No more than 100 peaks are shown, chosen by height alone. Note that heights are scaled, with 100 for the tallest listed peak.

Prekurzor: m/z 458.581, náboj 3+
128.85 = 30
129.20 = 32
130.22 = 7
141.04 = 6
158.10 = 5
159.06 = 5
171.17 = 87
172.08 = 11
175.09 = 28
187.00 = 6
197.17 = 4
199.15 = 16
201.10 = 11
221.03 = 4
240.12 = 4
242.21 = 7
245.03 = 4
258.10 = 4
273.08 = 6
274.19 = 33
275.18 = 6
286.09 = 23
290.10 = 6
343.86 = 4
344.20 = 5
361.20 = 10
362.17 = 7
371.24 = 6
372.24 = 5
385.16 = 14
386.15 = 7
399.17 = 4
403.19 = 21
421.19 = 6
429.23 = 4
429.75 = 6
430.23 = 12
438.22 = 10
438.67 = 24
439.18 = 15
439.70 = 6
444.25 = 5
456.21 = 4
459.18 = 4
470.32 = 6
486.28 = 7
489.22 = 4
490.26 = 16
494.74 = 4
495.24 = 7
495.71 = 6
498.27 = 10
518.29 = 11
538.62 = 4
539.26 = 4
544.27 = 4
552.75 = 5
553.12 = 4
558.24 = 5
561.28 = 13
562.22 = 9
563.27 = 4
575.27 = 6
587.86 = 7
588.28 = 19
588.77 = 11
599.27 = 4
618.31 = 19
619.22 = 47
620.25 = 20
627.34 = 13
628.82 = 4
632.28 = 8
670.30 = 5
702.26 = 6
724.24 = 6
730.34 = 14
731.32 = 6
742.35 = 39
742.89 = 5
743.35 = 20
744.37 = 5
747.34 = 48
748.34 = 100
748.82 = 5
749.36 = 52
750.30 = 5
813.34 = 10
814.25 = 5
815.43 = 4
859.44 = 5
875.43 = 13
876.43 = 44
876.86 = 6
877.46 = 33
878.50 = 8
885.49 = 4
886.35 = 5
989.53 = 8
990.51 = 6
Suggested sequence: VVADIKETN[Deamidated]EVR [0.98]
Modifications: deamidation on N9 | Matched intensity: 41% | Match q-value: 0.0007 | Protein: Uncharacterized protein (Tery_0600, Q118N0) | Species: Trichodesmium erythraeum | Observed mass: 1372.721 Da | Order not shown by the fragments: none
Fragment assignments:
158.10,y1-NH3
171.17,a2
175.09,y1
199.15,b2
242.21,a3
274.19,y2
385.16,b4
403.19,y3
438.67,y7(2+)
495.24,y8(2+)
498.27,b5
518.29,y4
552.75,y9(2+)
588.28,y10(2+)
619.22,y5
620.25,y5 iso1
730.34,y6-H2O
748.34,y6
876.43,y7
989.53,y8
990.51,y8 iso1

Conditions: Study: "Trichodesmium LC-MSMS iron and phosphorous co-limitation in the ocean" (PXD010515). This one is from Trichodesmium erythraeum IMS101. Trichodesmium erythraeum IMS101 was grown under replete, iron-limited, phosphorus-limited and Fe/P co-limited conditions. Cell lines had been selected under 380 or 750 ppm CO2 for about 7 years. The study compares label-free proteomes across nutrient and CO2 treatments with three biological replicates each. Sample conditions: strain: IMS101. The protease used was trypsin. The measurements were made on Orbitrap Fusion. The fragment scans are low resolution (about ±0.5 m/z).